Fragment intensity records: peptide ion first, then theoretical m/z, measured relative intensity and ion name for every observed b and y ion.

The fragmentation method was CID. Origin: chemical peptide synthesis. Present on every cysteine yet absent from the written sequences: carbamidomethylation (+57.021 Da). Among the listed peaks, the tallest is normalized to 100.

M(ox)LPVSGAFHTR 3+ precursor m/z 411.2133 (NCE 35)
138.587 1 y2++
175.119 1 y1
207.116 1 y3++
261.127 10 b2
276.167 1 y2
316.169 1 y5++
344.680 1 y6++
358.180 1 b3
388.196 2 y7++
413.226 1 y3
437.730 2 y8++
457.248 1 b4
478.737 1 b9++
486.257 100 y9++
529.260 1 b10++
542.799 2 y10++
544.280 1 b5
560.294 1 y4
601.301 1 b6
631.331 1 y5
672.339 1 b7
688.353 1 y6
775.385 3 y7
819.407 1 b8
874.453 1 y8

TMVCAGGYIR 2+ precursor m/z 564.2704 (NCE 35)
175.119 4 y1
233.095 37 b2
288.203 7 y2
332.164 20 b3
398.692 5 y7++
448.226 97 y8++
451.266 6 y3
492.194 16 b4
508.288 11 y4
513.747 5 y9++
620.253 5 b6
636.346 42 y6
677.275 2 b7
796.377 100 y7
840.338 6 b8
895.445 95 y8
953.422 9 b9
1026.486 1 y9

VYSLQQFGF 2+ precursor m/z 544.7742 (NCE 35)
166.086 34 y1
223.108 26 y2
263.139 13 b2
350.171 11 b3
370.176 56 y3
463.255 20 b4
498.235 100 y4
591.314 74 b5
626.293 41 y5
719.372 65 b6
739.377 7 y6
826.409 5 y7
866.441 39 b7
923.462 45 b8

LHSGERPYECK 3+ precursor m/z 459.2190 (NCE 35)
126.079 1 b2++
147.113 3 y1
154.075 1 y2++
169.595 1 b3++
198.106 1 b4++
218.597 1 y3++
251.150 30 b2
307.143 20 y2
338.182 1 b3
340.677 3 b6++
348.655 6 y5++
389.204 4 b7++
426.705 19 y6++
436.186 6 y3
470.735 2 b8++
491.227 3 y7++
519.737 4 y8++
524.246 4 b5
535.257 13 b9++
563.253 100 y9++
599.249 9 y4
615.272 15 b10++
631.783 9 y10++
680.347 1 b6
696.302 5 y5
777.400 1 b7
852.403 1 y6
940.464 1 b8
981.446 1 y7
1038.467 1 y8
1069.506 1 b9

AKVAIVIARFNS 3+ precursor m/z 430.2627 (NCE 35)
150.108 1 b3++
200.139 5 b2
220.093 3 y2
242.168 16 b5++
262.135 3 y4++
291.702 39 b6++
297.653 6 y5++
299.208 6 b3
348.244 47 b7++
354.195 61 y6++
367.161 17 y3
370.245 8 b4
383.763 23 b8++
403.730 20 y7++
460.272 41 y8++
461.813 26 b9++
483.329 31 b5
495.790 1 y9++
523.262 20 y4
535.348 14 b10++
545.324 9 y10++
582.397 74 b6
592.369 100 b11++
594.299 48 y5
609.372 20 y11++
695.481 7 b7
707.383 23 y6
766.519 1 b8

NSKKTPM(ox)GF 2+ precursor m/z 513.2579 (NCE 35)
166.086 3 y1
202.082 16 b2
223.108 6 y2
328.690 2 b6++
330.177 10 b3
370.143 52 y3
402.208 18 b7++
412.720 73 y7++
430.718 21 b8++
456.236 100 y8++
458.272 17 b4
467.196 78 y4
559.320 34 b5
568.244 35 y5
656.373 1 b6
696.339 75 y6
803.408 1 b7
824.433 41 y7
860.429 2 b8
911.466 2 y8

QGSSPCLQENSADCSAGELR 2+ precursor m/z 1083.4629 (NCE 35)
360.151 1 b4
417.246 1 y3
457.204 3 b5
474.267 11 y4
533.235 1 y10++
545.304 8 y5
590.257 1 y11++
617.235 1 b6
632.336 11 y6
730.319 2 b7
775.349 3 y14++
792.367 42 y7
855.365 1 y15++
858.377 3 b8
903.891 100 y16++
907.394 30 y8
947.407 19 y17++
978.431 18 y9
987.420 4 b9
990.923 6 y18++
1019.434 6 y19++
1065.463 37 y10
1101.463 1 b10
1179.506 36 y11
1188.495 2 b11
1259.532 2 b12
1308.548 41 y12
1374.559 9 b13
1436.607 30 y13
1534.590 1 b14
1549.691 12 y14
1621.622 1 b15
1692.659 2 b16
1709.722 2 y15
1749.680 1 b17
1806.775 11 y16
1878.723 1 b18
1893.807 1 y17
1980.839 1 y18
1991.807 2 b19

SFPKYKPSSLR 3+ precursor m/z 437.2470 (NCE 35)
175.119 1 y1
188.121 1 y3++
230.631 1 b4++
235.108 17 b2
280.164 21 y5++
288.203 1 y2
312.163 1 b5++
332.160 1 b3
344.211 1 y6++
375.235 3 y3
376.211 1 b6++
425.743 9 y7++
460.255 1 b4
462.267 7 y4
468.253 1 b8++
489.790 12 y8++
511.769 1 b9++
538.317 100 y9++
559.320 21 y5
568.311 1 b10++
611.851 1 y10++
623.319 2 b5
687.415 2 y6
751.414 3 b6
848.466 1 b7
850.478 7 y7
978.573 1 y8
1022.531 1 b9

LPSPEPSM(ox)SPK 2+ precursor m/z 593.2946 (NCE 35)
211.144 10 b2
244.166 4 y2
283.136 1 y5++
298.176 20 b3
331.198 8 y3
331.663 8 y6++
395.229 1 b4
396.184 1 y7++
444.710 84 y8++
478.233 3 y4
488.226 51 y9++
524.271 15 b5
536.753 82 y10++
565.265 3 y5
621.324 1 b6
662.318 95 y6
708.356 1 b7
791.360 11 y7
855.392 2 b8
888.413 100 y8
942.424 5 b9
975.445 57 y9
1039.476 1 b10
1072.498 4 y10

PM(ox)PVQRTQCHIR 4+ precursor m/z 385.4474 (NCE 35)
142.425 1 y3+++
144.605 1 y2++
175.119 10 y1
213.135 5 y3++
238.455 1 y5+++
245.095 41 b2
272.138 1 y6+++
288.203 23 y2
293.150 3 y4++
342.148 2 b3
357.179 1 y5++
363.192 15 b6++
366.858 4 y8+++
399.880 4 y9+++
407.703 4 y6++
413.716 1 b7++
425.262 15 y3
441.217 4 b4
455.557 3 b11+++
477.745 14 b8++
485.754 16 y7++
549.783 100 y8++
557.760 5 b9++
569.275 2 b5
585.293 5 y4
599.317 54 y9++
626.290 7 b10++
647.844 11 y10++
682.832 1 b11++
713.351 1 y5
725.376 1 b6
814.399 1 y6
826.424 1 b7
1114.513 1 b9

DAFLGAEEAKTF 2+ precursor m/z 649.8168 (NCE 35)
187.071 8 b2
267.134 50 y2
334.140 17 b3
395.229 30 y3
398.198 1 y7++
426.709 1 y8++
447.224 14 b4
466.266 13 y4
483.251 4 y9++
504.245 6 b5
516.753 12 b10++
556.785 16 y10++
567.277 33 b11++
575.282 16 b6
592.303 18 y11++
595.309 14 y5
704.325 10 b7
724.351 12 y6
795.388 10 y7
833.368 16 b8
852.410 37 y8
904.405 62 b9
965.494 12 y9
1032.500 100 b10
1112.562 2 y10
1133.547 33 b11
1183.599 1 y11

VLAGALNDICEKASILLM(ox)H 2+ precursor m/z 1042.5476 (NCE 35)
303.112 14 y2
341.218 6 b4
412.255 23 b5
416.196 45 y3
525.340 31 b6
529.280 96 y4
529.289 96 y9++
609.305 6 y10++
639.382 17 b7
642.364 31 y5
678.353 7 b13++
721.869 5 b14++
723.360 14 y12++
729.396 61 y6
754.409 61 b8
778.411 20 b15++
780.381 21 y13++
800.433 61 y7
834.953 19 b16++
836.923 27 y14++
867.493 56 b9
872.442 26 y15++
891.495 19 b17++
900.953 75 y16++
928.528 70 y8
965.013 14 b18++
993.013 15 y18++
1027.524 22 b10
1057.571 22 y9
1156.567 33 b11
1217.602 96 y10
1284.662 32 b12
1330.686 69 y11
1355.699 66 b13
1442.731 38 b14
1445.713 43 y12
1555.815 100 b15
1559.756 62 y13
1668.899 69 b16
1672.840 24 y14
1743.877 2 y15
1781.983 75 b17
1800.898 5 y16
1929.018 30 b18